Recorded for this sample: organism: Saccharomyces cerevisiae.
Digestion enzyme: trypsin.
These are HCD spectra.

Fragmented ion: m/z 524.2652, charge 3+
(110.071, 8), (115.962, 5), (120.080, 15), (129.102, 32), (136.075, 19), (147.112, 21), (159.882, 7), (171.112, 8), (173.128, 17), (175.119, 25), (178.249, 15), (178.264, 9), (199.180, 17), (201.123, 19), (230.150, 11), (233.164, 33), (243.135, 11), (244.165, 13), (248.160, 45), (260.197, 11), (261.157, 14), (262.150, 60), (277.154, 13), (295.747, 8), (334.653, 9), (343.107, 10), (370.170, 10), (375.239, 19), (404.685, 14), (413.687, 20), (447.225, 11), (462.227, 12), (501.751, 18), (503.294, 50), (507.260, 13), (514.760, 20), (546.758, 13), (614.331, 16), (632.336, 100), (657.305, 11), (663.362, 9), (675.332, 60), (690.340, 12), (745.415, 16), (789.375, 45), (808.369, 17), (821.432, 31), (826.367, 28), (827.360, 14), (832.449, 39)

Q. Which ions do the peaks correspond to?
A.
175.119  y1 +R
375.239  y3 +SL
503.294  y4 +Q
632.336  y5 +E
745.415  y6 +L
832.449  y7 +S
334.653  b6++
370.170  b7++ +A
826.367  b8 +S
413.687  b8++
614.331  y5-H2O
404.685  b8-H2O++
230.150  a2
110.071  Imm-H

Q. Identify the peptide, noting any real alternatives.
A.
  KEHDSAASLEQSLR, firm

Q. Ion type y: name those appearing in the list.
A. y1, y3, y4, y5, y6 and y7.

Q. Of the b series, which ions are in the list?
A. b6, b7 and b8.

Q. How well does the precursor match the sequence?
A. A theoretical m/z of 524.2655 puts the error at -0.6 ppm.